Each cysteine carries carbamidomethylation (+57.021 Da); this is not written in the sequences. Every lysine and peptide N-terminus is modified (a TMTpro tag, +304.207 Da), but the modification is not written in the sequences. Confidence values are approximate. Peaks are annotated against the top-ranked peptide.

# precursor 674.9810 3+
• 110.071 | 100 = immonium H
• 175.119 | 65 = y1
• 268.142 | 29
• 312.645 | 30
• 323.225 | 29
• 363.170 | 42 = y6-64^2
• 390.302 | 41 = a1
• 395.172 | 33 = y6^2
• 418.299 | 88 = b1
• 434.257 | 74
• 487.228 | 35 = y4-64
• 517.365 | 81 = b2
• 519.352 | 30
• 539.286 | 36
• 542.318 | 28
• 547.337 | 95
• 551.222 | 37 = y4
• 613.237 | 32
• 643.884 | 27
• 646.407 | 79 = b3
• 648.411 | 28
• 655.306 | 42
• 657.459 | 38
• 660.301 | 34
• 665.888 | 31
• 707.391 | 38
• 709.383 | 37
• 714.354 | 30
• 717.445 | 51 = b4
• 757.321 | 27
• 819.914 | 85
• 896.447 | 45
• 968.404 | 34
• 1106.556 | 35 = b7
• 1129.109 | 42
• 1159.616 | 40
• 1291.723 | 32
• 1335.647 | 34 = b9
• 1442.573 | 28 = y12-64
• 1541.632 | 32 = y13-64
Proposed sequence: LVEACNDQTHNM(+15.99)DR, probability 0.99
Modified residues: oxidation on M12
Chemical formula: C74[13C]7H132N24[15N]2O30S2
Theoretical neutral mass: 2021.9220 Da
Error: -0.4 ppm
Matched intensity: 44%
Cleavages seen: 9 of 13
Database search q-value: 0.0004
Protein match: Myotubularin-related protein 9 (MTMR9, Q96QG7)
Protein positions: 281-294
Protein's organism: Homo sapiens
Measured neutral mass: 2021.921 Da
Residues whose order the peaks leave open: C5-D7, N11-D13

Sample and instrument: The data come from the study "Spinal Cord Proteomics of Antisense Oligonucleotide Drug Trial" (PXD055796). Sample species: Homo sapiens. The digesting enzyme was trypsin. Recorded with HCD fragmentation (instrument: Orbitrap Astral).